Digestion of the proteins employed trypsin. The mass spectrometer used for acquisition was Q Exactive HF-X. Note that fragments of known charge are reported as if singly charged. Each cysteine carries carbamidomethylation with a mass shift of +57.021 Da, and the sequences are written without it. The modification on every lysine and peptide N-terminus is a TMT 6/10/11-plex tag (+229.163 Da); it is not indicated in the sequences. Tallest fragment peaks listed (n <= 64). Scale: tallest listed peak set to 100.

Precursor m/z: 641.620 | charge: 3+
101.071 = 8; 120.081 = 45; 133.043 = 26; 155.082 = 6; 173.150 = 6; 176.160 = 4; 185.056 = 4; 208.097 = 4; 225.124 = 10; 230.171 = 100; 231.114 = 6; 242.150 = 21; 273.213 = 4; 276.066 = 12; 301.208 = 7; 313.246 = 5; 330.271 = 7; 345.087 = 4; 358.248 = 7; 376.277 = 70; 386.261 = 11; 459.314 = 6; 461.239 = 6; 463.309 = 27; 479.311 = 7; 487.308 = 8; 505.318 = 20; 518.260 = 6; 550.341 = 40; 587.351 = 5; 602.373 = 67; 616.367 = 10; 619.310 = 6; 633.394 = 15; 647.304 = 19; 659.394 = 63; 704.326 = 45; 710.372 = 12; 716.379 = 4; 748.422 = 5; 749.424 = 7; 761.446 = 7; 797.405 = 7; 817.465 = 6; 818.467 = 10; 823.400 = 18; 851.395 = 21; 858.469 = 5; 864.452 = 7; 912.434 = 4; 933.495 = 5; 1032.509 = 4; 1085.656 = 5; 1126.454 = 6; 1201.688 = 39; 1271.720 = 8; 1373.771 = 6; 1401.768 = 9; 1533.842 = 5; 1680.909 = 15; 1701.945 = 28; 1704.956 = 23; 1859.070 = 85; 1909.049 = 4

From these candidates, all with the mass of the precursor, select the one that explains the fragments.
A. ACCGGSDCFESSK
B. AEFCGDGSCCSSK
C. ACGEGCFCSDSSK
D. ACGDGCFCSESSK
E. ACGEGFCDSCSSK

Answer: E (ACGEGFCDSCSSK). Ion types: b and y; matched: 5 for A, 5 for B, 9 for C, 6 for D and 13 for E.

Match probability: 99%
Annotation: 376.28 y1 +K, 463.31 y2 +S, 550.34 y3 +S, 710.37 y4 +C, 797.41 y5 +S, 912.43 y6 +D, 301.21 b1 +A, 461.24 b2 +C, 518.26 b3 +G, 647.30 b4 +E, 704.33 b5 +G, 851.40 b6 +F, 1126.45 b8 +CD, 273.21 a1, 619.31 a4, 823.40 a6, 120.08 imm F, 133.04 imm C(cam), 230.17 intact tag